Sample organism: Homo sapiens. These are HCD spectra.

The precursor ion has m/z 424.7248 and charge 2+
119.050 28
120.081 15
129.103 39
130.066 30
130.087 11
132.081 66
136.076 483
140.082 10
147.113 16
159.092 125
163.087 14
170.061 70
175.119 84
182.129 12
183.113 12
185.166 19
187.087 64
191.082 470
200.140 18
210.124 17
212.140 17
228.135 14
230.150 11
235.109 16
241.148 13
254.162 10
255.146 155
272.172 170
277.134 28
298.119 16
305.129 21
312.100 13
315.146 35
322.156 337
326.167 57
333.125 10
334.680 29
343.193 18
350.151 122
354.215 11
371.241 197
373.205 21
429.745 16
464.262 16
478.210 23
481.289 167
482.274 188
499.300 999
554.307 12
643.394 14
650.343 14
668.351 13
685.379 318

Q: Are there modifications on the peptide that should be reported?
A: No, nothing to report.

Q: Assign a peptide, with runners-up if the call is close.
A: YWQVPR
Confidence in the match: almost certain
Runners-up: none

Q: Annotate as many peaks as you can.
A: imm. Y (136.076) | imm. W (159.092) | y1+ (175.119) | int. QV-CO (200.140) | int. QV (228.135) | y2-H2O+ (254.162) | y2-NH3+ (255.146) | y2+ (272.172) | int. WQ (315.146) | a2+ (322.156) | y5-NH3++ (334.680) | y5++ (343.193) | b2+ (350.151) | y3-NH3+ (354.215) | y3+ (371.241) | b3+ (478.210) | y4-H2O+ (481.289) | y4-NH3+ (482.274) | y4+ (499.300) | y5-NH3+ (668.351) | y5+ (685.379)

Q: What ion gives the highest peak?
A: The peak at m/z 499.300 is assigned to y4+, which represents the last 4 residues (QVPR), charge 1+.

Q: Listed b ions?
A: b2 and b3.

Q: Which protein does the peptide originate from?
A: Guanylate-binding protein 6 (GBP6, Q6ZN66), residues 446 to 451.

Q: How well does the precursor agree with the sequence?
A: Since the calculated m/z is 424.7243, the error works out to +1.1 ppm.